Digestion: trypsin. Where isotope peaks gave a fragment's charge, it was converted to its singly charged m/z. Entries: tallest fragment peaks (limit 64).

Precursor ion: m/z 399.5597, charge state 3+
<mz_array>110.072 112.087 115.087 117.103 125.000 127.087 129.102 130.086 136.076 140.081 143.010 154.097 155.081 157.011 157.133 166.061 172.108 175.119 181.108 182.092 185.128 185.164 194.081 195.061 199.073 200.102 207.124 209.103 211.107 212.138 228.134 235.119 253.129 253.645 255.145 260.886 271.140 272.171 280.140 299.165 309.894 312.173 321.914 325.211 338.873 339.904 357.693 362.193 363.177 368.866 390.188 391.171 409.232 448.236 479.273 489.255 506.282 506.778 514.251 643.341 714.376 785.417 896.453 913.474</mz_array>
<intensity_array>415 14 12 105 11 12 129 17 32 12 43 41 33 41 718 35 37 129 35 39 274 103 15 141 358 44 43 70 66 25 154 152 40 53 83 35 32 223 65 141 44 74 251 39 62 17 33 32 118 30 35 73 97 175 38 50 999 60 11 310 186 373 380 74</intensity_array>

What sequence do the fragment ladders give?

Precursor at m/z 399.5597 and 3+, hence neutral mass 1195.657 Da.

Beginning at water plus a proton (19.018), read the y ions from the C-terminus:
y1 175.119: +156.101 = R
y2 272.171: +97.052 = P
y3 409.232: +137.061 = H
y4 506.282: +97.050 = P
y5 643.341: +137.059 = H
y6 714.376: +71.035 = A
y7 785.417: +71.041 = A
y8 913.474: +128.057 = Q
Beyond the last y ion, up to the whole peptide (MH+): 283.19 = a gap of unknown composition

So far the sequence reads (283.19 Da)QAAHPHPR, with masses in place of the unread parts.

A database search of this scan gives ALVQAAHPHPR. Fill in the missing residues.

Gap 283.19 -> ALV (283.190)
Calculated mass 1195.657 Da; observed 1195.657 Da.

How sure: very strong
Peaks accounted for:
m/z 110.072: immonium H
m/z 112.087: immonium R-17
m/z 157.133: a2
m/z 172.108: int. QA-28
m/z 175.119: y1
m/z 181.108: int. AH-28
m/z 185.128: b2
m/z 200.102: int. QA
m/z 207.124: int. HP-28
m/z 209.103: int. AH
m/z 228.134: int. VQ
m/z 235.119: int. HP
m/z 253.645: y4^2+
m/z 255.145: y2-17
m/z 271.140: int. QAA
m/z 272.171: y2
m/z 280.140: int. AAH
m/z 357.693: y6^2+
m/z 409.232: y3
m/z 489.255: y4-17
m/z 506.282: y4
m/z 506.778: y9^2+
m/z 643.341: y5
m/z 714.376: y6
m/z 785.417: y7
m/z 896.453: y8-17
m/z 913.474: y8